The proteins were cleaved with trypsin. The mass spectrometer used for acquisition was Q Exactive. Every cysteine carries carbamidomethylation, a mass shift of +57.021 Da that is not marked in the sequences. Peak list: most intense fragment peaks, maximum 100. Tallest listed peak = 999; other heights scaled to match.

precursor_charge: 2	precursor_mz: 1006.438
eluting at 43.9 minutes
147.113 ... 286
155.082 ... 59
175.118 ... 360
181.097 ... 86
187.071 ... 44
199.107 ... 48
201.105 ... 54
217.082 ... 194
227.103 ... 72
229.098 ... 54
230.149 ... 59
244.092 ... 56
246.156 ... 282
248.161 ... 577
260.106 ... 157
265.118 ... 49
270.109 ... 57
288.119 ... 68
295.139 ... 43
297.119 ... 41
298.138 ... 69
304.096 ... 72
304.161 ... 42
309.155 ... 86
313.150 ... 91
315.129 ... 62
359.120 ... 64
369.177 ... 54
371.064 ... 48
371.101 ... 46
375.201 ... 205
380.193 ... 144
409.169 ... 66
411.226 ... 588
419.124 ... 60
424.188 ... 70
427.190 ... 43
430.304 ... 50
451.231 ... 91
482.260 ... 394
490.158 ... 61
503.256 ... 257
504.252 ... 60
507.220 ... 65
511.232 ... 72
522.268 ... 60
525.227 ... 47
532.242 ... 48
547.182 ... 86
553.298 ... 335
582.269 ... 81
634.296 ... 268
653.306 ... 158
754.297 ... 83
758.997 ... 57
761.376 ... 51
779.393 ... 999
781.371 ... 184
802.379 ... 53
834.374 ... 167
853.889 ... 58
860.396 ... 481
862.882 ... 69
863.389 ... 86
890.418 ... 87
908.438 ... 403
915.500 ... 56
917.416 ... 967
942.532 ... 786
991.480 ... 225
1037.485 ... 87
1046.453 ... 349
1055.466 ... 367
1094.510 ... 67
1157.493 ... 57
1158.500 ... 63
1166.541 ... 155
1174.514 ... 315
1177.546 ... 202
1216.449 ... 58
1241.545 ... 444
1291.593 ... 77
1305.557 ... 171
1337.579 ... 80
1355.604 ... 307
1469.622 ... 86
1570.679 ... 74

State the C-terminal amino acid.
It is lysine (K).

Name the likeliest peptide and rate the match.
TDAGPTNNWM[+15.9949]EPEAAYTK
Confidence in the match: firm
Next best: -

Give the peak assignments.
147.113: y1
248.161: y2
411.226: y3
482.260: y4
553.298: y5
779.393: y7
908.438: y8
1055.466: y9
1241.545: y10
1355.604: y11
1469.622: y12
1570.679: y13
834.374: y14^2
862.882: y15^2
217.082: b2
288.119: b3
230.149: y2-18
761.376: y7-18
890.418: y8-18
1177.546: y10-64
1291.593: y11-64
1337.579: y11-18
853.889: y15-18^2
270.109: b3-18
424.188: b5-18
525.227: b6-18
754.297: b8-17
1216.449: b11-17
155.082: int. GP
181.097: int. PT-18
187.071: int. DA
199.107: int. PT
227.103: int. EP
244.092: int. DAG
265.118: int. YT
295.139: int. PTN-18
298.138: int. PEA
313.150: int. PTN
369.177: int. PEAA
427.190: int. PTNN
532.242: int. PEAAY
863.389: y15^2 isotope